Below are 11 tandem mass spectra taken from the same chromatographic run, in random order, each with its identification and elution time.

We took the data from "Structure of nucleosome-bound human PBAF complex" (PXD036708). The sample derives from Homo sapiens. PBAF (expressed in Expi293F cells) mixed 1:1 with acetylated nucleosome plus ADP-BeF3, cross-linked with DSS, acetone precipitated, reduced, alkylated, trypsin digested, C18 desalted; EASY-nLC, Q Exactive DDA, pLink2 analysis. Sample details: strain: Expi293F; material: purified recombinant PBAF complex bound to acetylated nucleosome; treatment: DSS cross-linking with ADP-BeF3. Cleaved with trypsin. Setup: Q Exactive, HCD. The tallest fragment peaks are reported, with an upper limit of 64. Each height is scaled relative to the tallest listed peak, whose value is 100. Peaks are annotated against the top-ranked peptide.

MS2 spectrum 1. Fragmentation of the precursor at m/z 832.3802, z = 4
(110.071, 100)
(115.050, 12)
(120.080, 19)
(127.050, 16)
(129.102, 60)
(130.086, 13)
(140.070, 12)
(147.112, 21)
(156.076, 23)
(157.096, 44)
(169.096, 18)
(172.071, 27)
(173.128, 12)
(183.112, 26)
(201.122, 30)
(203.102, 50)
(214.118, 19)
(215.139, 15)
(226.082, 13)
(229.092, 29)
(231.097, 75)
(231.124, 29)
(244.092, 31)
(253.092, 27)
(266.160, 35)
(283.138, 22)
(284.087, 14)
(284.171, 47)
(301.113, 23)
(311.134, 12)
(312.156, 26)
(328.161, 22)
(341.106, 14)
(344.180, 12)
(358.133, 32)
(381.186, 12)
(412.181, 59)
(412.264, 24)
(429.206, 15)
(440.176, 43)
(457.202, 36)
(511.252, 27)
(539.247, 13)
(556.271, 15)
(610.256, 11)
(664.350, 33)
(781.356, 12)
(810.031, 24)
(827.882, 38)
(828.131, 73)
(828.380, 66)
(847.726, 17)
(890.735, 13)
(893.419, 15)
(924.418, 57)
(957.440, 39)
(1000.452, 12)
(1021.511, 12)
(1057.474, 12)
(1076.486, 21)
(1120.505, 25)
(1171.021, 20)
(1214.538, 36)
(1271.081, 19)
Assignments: y1 +K (147.112), y2 +H (284.171), y3 +K (412.264), y5 +HD (664.350), y7 +ND (893.419), y8 +K (1021.511), y20++ (1120.505), y21++ +T (1171.021), y22++ +S (1214.538), y22+++ (810.031), y23++ +L (1271.081), y23+++ (847.726), y24+++ +E (890.735), y25+++ +T (924.418), y26+++ +V (957.440), y27+++ +E (1000.452), y29+++ +GN (1057.474), y30+++ +G (1076.486), b2 +VG (157.096), b3 +G (214.118), b4 +N (328.161), b5 +E (457.202), b6 +V (556.271), y1-NH3 (130.086), y2-H2O (266.160), y6-H2O++ (381.186), b4-NH3 (311.134), b5-NH3 (440.176), b6-NH3 (539.247), a2 (129.102), a5 (429.206), prec-H2O++++ (827.882), prec-NH3++++ (828.131), internal-GG (115.050), internal-GN (172.071), internal-VT-CO (173.128), internal-VT-H2O (183.112), internal-VT (201.122), internal-TE-CO (203.102), internal-NE-H2O (226.082), internal-GGN (229.092), internal-TE (231.097), internal-NE (244.092), internal-HD (253.092), internal-GNE (301.113), internal-TEL (344.180), internal-GGNE (358.133), imm. H (110.071), imm. F (120.080), prec-NH3++++ isotope (828.380)
Peptide: VGGNEVTELSTGSSGHDSSLFEDKNDHDKHK (0.99)
RT (min): 26.1

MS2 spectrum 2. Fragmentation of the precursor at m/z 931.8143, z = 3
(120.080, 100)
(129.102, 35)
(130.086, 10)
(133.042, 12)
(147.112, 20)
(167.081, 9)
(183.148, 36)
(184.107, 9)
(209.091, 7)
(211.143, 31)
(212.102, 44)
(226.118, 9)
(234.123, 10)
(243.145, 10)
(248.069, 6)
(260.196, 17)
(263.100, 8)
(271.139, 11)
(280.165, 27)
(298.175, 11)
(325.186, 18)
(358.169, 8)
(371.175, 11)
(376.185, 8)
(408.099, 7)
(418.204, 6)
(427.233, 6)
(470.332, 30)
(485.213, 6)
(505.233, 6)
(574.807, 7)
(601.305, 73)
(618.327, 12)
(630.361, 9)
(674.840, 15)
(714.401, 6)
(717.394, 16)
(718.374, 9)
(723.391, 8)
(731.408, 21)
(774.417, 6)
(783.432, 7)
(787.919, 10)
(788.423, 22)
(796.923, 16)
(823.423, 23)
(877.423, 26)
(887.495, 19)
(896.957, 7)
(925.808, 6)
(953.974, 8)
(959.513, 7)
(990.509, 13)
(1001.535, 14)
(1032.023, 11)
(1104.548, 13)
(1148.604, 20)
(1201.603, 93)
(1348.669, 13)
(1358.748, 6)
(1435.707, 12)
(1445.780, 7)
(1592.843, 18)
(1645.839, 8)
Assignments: y1 +K (147.112), y2 +L (260.196), y4 +PL (470.332), y5 +C(+57.02) (630.361), y6 +S (717.394), y7 +C(+57.02) (877.423), y8 +L (990.509), y9 +N (1104.548), y10 +P (1201.603), y10++ (601.305), y11 +F (1348.669), y11++ (674.840), y12 +S (1435.707), y14 +PL (1645.839), y14++ (823.423), y15++ +F (896.957), y16++ +N (953.974), y18++ +GV (1032.023), b2 +NK (243.145), b3 +D (358.169), b4 +F (505.233), b5 +L (618.327), b6 +L (731.408), b7 +G (788.423), b8 +V (887.495), b9 +N (1001.535), b10 +F (1148.604), b10++ (574.807), b12 +PL (1358.748), b13 +S (1445.780), b13++ (723.391), b14 +F (1592.843), b14++ (796.923), y1-H2O (129.102), y1-NH3 (130.086), b2-NH3 (226.118), b14-H2O++ (787.919), prec-H2O+++ (925.808), internal-PL-CO (183.148), internal-PN-CO (184.107), internal-PL (211.143), internal-PN (212.102), internal-C(+57.02)S (248.069), internal-DF (263.100), internal-GVN (271.139), internal-PLS-H2O (280.165), internal-PLS (298.175), internal-PNL (325.186), internal-C(+57.02)PL (371.175), internal-DFL (376.185), internal-C(+57.02)SC(+57.02) (408.099), internal-GVNF (418.204), internal-PNLC(+57.02) (485.213), imm. F (120.080), imm. C(cam) (133.042)
Peptide: NKDFLLGVNFPLSFPNLC(+57.02)SC(+57.02)PLLK (0.99)
RT (min): 120.6

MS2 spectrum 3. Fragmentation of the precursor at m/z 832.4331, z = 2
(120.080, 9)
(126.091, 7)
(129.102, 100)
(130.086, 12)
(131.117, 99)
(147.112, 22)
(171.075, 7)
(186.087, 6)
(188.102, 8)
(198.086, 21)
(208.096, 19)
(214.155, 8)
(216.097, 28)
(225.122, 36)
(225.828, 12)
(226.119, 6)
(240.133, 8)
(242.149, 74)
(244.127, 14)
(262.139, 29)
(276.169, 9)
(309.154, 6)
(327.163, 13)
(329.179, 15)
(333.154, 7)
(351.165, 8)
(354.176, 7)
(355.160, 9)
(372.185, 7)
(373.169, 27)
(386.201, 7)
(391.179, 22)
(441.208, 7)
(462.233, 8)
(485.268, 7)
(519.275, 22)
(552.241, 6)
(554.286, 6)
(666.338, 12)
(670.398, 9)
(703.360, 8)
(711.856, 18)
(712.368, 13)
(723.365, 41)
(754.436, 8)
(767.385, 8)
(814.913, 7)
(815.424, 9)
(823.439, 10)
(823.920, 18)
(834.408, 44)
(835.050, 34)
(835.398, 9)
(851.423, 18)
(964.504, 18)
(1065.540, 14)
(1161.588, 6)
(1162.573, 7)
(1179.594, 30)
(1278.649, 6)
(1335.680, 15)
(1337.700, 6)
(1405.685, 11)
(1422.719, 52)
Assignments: y1 +K (147.112), y2 +D (262.139), y3 +E (391.179), y4 +K (519.275), y5 +F (666.338), y6 +G (723.365), y7 +Q (851.423), y8 +L (964.504), y9 +T (1065.540), y10 +N (1179.594), y11 +V (1278.649), y12 +G (1335.680), y13 +S (1422.719), y13++ (711.856), b2 +LQ (242.149), b3 +S (329.179), b4 +G (386.201), b5 +V (485.268), y1-H2O (129.102), y1-NH3 (130.086), y2-H2O (244.127), y3-H2O (373.169), y10-H2O (1161.588), y10-NH3 (1162.573), y13-NH3 (1405.685), y14-NH3++ (767.385), b2-NH3 (225.122), a2 (214.155), prec-H2O++ (823.439), prec-NH3++ (823.920), internal-QG (186.087), internal-QS-CO (188.102), internal-QS-H2O (198.086), internal-QS (216.097), internal-FK (276.169), internal-QGF (333.154), internal-QSGV (372.185), internal-GFKE (462.233), imm. F (120.080)
Peptide: LQSGVNTLQGFKEDK (0.99)
RT (min): 33.4

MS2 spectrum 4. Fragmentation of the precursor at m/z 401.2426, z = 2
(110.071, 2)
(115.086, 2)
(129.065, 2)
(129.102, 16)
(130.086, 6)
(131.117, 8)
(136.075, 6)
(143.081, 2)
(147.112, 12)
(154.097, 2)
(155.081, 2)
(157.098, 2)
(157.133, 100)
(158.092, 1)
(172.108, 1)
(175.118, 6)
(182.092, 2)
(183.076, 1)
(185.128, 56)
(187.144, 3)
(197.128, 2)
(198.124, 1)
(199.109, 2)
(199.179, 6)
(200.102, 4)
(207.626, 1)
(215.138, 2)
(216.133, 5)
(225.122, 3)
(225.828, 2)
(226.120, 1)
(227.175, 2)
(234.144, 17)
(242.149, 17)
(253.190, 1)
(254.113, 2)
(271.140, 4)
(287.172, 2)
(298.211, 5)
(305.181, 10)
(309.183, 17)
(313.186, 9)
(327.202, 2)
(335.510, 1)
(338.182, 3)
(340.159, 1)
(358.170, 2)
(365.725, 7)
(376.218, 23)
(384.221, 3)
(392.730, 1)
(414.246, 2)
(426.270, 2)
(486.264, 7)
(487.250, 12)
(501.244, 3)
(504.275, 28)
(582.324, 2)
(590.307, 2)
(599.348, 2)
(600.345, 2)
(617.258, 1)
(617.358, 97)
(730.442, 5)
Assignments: y1 +K (147.112), y2 +S (234.144), y3 +A (305.181), y4 +A (376.218), y5 +Q (504.275), y6 +L (617.358), y6++ (309.183), y7 +L (730.442), y7++ (365.725), b2 +AL (185.128), b3 +L (298.211), b4 +Q (426.270), y1-H2O (129.102), y1-NH3 (130.086), y2-H2O (216.133), y3-H2O (287.172), y5-H2O (486.264), y5-NH3 (487.250), y6-H2O (599.348), a2 (157.133), prec-NH3++ (392.730), internal-AA-CO (115.086), internal-AA (143.081), internal-QA-CO (172.108), internal-LL-CO (199.179), internal-QA (200.102), internal-LL (227.175), internal-LQ (242.149), internal-QAA (271.140), internal-LQA (313.186), internal-QAAS (358.170), internal-LQAA (384.221)
Peptide: ALLQAASK (0.99)
RT (min): 19.5

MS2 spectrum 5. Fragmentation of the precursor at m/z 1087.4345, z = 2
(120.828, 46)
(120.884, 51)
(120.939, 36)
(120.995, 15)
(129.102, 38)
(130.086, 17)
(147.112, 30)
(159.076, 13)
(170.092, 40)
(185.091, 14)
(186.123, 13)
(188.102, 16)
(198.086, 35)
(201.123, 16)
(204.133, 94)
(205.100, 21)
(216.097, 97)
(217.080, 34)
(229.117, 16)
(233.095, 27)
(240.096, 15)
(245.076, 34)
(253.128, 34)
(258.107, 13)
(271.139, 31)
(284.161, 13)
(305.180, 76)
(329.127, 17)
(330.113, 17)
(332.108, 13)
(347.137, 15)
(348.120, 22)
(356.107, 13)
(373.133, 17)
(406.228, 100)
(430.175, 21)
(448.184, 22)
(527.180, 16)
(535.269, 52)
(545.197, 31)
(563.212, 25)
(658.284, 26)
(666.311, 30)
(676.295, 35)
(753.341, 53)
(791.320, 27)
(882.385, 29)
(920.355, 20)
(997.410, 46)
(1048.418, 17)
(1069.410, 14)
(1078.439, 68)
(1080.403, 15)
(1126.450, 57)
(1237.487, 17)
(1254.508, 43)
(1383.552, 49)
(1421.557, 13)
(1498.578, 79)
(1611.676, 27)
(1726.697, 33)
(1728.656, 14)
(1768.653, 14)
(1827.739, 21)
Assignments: y1 +K (147.112), y2 +G (204.133), y3 +T (305.180), y4 +T (406.228), y5 +E (535.269), y6 +M (666.311), y7 +S (753.341), y8 +E (882.385), y9 +D (997.410), y10 +E (1126.450), y11 +Q (1254.508), y12 +E (1383.552), y13 +D (1498.578), y14 +L (1611.676), y15 +D (1726.697), y16 +T (1827.739), b3 +GGT (216.097), b4 +M (347.137), b5 +T (448.184), b6 +D (563.212), b7 +L (676.295), b8 +D (791.320), b9 +E (920.355), b10 +Q (1048.418), b16 (1768.653), y1-H2O (129.102), y1-NH3 (130.086), y2-H2O (186.123), y11-NH3 (1237.487), b3-H2O (198.086), b4-H2O (329.127), b5-H2O (430.175), b6-H2O (545.197), b7-H2O (658.284), a3 (188.102), prec-H2O++ (1078.439), internal-GT (159.076), internal-DL-CO (201.123), internal-TM-CO (205.100), internal-TD (217.080), internal-DL (229.117), internal-TM (233.095), internal-EQ-H2O (240.096), internal-DE (245.076), internal-EQ (258.107), internal-MTD-H2O (330.113), internal-DES (332.108), internal-MTD (348.120), internal-DEQ (373.133)
Peptide: GGTMTDLDEQEDESMETTGK (0.99)
RT (min): 44.8

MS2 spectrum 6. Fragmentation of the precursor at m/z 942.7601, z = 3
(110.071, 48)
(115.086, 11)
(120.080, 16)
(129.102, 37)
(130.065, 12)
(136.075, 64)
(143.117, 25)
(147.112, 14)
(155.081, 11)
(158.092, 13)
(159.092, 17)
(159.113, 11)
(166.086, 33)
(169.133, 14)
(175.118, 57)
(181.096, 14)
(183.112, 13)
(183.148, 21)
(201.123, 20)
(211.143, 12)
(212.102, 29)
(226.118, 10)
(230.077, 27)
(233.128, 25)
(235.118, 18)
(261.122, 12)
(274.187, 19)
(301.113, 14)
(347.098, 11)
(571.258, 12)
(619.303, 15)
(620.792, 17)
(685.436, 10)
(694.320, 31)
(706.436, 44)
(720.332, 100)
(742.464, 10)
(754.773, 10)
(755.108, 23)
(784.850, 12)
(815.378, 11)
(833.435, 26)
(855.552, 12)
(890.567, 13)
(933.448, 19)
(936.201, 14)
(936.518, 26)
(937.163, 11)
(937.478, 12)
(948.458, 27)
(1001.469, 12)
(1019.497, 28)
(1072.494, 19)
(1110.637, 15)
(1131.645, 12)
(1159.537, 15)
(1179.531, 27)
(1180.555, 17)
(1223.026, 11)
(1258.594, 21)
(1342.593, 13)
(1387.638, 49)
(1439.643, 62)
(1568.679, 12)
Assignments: y1 +R (175.118), y2 +V (274.187), y5 +SEE (619.303), y7 +IT (833.435), y8 +D (948.458), y9 +A (1019.497), y10 +C(+57.02) (1179.531), y11 +Y (1342.593), y12 +P (1439.643), y12++ (720.332), y13 +E (1568.679), y13++ (784.850), b2 +ND (230.077), b3 +A (301.113), b7 (815.378), b9 +WA (1072.494), b10 +S (1159.537), b11 +V (1258.594), b12 +E (1387.638), b12++ (694.320), y1-NH3 (158.092), b10-H2O++ (571.258), b11-H2O++ (620.792), internal-PN (212.102), internal-PY-CO (233.128), internal-PY (261.122), internal-C(+57.02)AD (347.098), imm. F (120.080), imm. Y (136.075), imm. W (159.092)
Peptide: NDAPNRFWASVEPYC(+57.02)ADITSEEVR (0.99)
RT (min): 79.0

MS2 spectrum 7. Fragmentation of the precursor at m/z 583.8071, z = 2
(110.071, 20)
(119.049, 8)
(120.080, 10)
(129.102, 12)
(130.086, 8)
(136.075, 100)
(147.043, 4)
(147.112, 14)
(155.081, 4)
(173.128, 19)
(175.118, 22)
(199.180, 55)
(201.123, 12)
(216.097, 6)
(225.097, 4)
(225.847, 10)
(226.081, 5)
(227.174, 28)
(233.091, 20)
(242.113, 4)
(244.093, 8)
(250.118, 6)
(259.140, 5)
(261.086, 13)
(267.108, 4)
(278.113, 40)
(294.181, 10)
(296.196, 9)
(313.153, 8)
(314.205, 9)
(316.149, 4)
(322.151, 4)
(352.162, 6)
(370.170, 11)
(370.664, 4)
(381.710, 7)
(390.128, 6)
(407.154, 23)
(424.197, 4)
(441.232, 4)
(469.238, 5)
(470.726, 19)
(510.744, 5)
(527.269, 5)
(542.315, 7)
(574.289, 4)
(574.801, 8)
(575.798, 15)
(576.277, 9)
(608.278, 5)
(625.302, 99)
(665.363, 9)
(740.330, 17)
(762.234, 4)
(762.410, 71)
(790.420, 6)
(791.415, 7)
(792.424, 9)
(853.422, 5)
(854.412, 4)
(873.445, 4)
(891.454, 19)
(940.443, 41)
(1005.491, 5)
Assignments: y1 +R (175.118), y5 (625.302), y5++ (313.153), y6 +D (740.330), y6++ (370.664), y8 +SL (940.443), y8++ (470.726), y9++ +L (527.269), b2 +LL (227.174), b3 +S (314.205), b5 +LD (542.315), y3-NH3 (424.197), y5-NH3 (608.278), b3-H2O (296.196), a2 (199.180), prec-H2O++ (574.801), internal-SLD (316.149), internal-PSH (322.151), imm. H (110.071)
Peptide: LLSLDPSHER (0.99)
RT (min): 32.4

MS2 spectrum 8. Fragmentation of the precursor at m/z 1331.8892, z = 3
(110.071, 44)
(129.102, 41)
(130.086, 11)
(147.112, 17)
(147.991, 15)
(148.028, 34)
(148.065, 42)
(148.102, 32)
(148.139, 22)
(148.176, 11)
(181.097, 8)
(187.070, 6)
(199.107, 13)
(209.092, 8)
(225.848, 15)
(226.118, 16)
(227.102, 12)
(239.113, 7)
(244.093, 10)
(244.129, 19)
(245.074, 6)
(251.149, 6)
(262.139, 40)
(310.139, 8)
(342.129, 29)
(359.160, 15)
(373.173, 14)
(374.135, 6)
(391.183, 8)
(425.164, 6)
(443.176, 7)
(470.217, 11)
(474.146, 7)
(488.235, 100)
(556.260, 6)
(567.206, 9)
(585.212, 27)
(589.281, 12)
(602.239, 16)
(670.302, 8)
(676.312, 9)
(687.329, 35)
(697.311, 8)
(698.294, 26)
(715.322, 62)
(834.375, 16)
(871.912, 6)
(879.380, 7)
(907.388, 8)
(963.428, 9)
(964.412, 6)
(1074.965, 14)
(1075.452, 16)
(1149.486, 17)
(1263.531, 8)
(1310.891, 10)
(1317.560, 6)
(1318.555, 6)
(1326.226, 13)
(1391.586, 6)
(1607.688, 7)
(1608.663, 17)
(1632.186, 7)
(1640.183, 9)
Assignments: y1 +K (147.112), y2 +D (262.139), y3 +E (391.183), y4 +P (488.235), y5 +T (589.281), y6 +S (676.312), y8 +GT (834.375), y9 +E (963.428), y11 +GE (1149.486), y12 +N (1263.531), y13 +Q (1391.586), y29++ (1640.183), b2 +KD (244.129), b3 +D (359.160), b5 +EN (602.239), b6 +I (715.322), b11 (1318.555), b16++ (964.412), y1-H2O (129.102), y1-NH3 (130.086), y3-H2O (373.173), y4-H2O (470.217), y10-NH3 (1075.452), b2-H2O (226.118), b2-NH3 (227.102), b3-NH3 (342.129), b5-NH3 (585.212), b6-H2O (697.311), b6-NH3 (698.294), a6 (687.329), prec-NH3+++ (1326.226), internal-TP-H2O (181.097), internal-GE (187.070), internal-TP (199.107), internal-TH (239.113), internal-EN (244.093), internal-HL (251.149), internal-PM(+15.99)E (374.135), internal-TPED (443.176), internal-DDEN (474.146), imm. H (110.071)
Peptide: KDDENIPM(+15.99)ETEETHLEETTESQQNGEEGTSTPEDK (0.99)
RT (min): 39.4

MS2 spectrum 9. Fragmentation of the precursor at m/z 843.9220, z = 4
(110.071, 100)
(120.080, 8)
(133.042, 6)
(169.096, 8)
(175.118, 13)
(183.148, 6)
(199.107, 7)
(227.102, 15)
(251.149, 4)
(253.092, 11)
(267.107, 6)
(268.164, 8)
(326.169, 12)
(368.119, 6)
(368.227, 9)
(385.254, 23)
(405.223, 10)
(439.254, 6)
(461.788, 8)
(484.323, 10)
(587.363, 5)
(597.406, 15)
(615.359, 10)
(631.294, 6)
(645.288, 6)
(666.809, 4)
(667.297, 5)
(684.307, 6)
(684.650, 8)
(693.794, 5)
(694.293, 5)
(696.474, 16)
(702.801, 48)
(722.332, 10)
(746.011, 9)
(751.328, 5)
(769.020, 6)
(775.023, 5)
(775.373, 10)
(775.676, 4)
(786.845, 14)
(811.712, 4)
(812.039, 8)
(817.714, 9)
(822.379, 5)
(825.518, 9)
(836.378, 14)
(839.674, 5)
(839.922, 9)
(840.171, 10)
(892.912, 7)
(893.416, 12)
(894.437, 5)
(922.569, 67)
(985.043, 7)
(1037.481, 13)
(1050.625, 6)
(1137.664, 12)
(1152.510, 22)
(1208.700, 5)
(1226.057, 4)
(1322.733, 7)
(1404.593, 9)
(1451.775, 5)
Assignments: y1 +R (175.118), y3 +PI (385.254), y4 +V (484.323), y5 +L (597.406), y6 +V (696.474), y7 +E (825.518), y8 +P (922.569), y8++ (461.788), y9 +Q (1050.625), y10 +S (1137.664), y11 +A (1208.700), y12 +N (1322.733), y13 +E (1451.775), y18++ (985.043), b3 +RTF (405.223), b5 +PL (615.359), b8 +C(+57.02)FD (1037.481), b9 +D (1152.510), b10++ +H (645.288), b11 +D (1404.593), b11++ (702.801), b12++ +P (751.328), b13++ +A (786.845), b14++ +V (836.378), b18+++ (722.332), b19+++ +A (746.011), b20+++ +S (775.023), b21++ +Q (1226.057), b21+++ (817.714), y3-NH3 (368.227), b11-H2O++ (693.794), b11-NH3++ (694.293), a5 (587.363), internal-PA (169.096), internal-PE-CO (199.107), internal-PE (227.102), internal-IH (251.149), internal-DH (253.092), internal-HE (267.107), internal-PAV (268.164), internal-PEV (326.169), internal-DDH (368.119), internal-PEVL (439.254), imm. H (110.071), imm. F (120.080), imm. C(cam) (133.042)
Peptide: RTFPLC(+57.02)FDDHDPAVIHENASQPEVLVPIR (0.99)
RT (min): 76.6

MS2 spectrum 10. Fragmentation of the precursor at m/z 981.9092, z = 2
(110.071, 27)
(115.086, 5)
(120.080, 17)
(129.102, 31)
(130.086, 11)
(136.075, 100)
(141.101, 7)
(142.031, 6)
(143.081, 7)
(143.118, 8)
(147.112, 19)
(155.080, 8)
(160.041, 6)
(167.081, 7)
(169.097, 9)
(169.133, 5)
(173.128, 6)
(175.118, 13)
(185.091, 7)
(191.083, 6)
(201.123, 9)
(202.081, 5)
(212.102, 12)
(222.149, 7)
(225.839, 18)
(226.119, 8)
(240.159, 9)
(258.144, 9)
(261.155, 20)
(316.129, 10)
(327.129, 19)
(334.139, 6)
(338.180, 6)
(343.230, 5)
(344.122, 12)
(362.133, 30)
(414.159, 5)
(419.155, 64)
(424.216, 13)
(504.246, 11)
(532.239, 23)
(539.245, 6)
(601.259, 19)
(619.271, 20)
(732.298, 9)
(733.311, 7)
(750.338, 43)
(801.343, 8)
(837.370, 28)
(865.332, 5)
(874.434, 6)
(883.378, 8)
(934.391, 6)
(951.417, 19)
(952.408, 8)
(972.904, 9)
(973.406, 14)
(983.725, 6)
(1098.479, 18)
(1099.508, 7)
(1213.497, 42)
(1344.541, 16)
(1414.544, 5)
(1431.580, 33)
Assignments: y1 +K (147.112), y2 +N (261.155), y3 +Y (424.216), y4 +D (539.245), y6 +PN (750.338), y7 +S (837.370), y8 +N (951.417), y9 +F (1098.479), y11 +MD (1344.541), y12 +S (1431.580), y14++ +GL (801.343), b3 +(-17.03)-QSY (362.133), b4 +G (419.155), b5 +L (532.239), b6 +S (619.271), b8 +MD (865.332), y1-H2O (129.102), y1-NH3 (130.086), y6-NH3 (733.311), y8-NH3 (934.391), y12-NH3 (1414.544), b3-H2O (344.122), b6-H2O (601.259), b7-H2O (732.298), a3 (334.139), a5 (504.246), prec-H2O++ (972.904), prec-NH3++ (973.406), internal-SP-H2O (167.081), internal-LS-CO (173.128), internal-SP (185.091), internal-LS (201.123), internal-NS (202.081), internal-PN (212.102), internal-GLS (258.144), internal-PND (327.129), internal-SPND (414.159), imm. F (120.080), imm. Y (136.075)
Peptide: (-17.03)-QSYGLSMDFNSPNDYNK (0.99)
RT (min): 90.3

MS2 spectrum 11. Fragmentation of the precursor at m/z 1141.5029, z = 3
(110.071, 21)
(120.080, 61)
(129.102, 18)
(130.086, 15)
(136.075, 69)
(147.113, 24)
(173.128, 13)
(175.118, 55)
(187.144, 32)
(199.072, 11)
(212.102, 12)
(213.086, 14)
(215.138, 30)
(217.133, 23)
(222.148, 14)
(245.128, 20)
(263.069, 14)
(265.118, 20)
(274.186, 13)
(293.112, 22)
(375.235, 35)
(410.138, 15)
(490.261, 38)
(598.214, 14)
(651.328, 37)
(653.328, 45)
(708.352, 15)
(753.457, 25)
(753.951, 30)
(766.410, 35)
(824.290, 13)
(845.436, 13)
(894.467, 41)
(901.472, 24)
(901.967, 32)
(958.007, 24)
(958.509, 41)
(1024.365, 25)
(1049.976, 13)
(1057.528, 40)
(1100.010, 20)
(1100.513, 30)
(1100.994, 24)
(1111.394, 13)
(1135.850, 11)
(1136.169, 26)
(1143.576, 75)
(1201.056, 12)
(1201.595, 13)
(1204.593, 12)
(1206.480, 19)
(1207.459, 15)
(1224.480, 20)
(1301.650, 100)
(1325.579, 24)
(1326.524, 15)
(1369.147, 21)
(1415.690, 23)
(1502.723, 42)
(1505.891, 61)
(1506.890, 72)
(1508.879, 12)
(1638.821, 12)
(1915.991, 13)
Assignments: y1 +R (175.118), y2 +V (274.186), y3 +T (375.235), y4 +D (490.261), y5 +Y (653.328), y6 +L (766.410), y7 +Q (894.467), y8 +Y (1057.528), y9 +F (1204.593), y10 +P (1301.650), y10++ (651.328), y11 +N (1415.690), y11++ (708.352), y12 +S (1502.723), y18++ (1100.010), b2 +YE (293.112), b7 (824.290), b9 +AE (1024.365), b10 +S (1111.394), b11 +I (1224.480), b11-H2O (1206.480), a2 (265.118), internal-IT-CO (187.144), internal-NP (212.102), internal-IT (215.138), internal-PF-CO (217.133), internal-PF (245.128), internal-M(+15.99)D (263.069), internal-FM(+15.99)D (410.138), imm. F (120.080), imm. Y (136.075), y18++ isotope (1100.513)
Peptide: YEEGESEAESITSFM(+15.99)DVSNPFYQLYDTVR (0.90)
RT (min): 124.9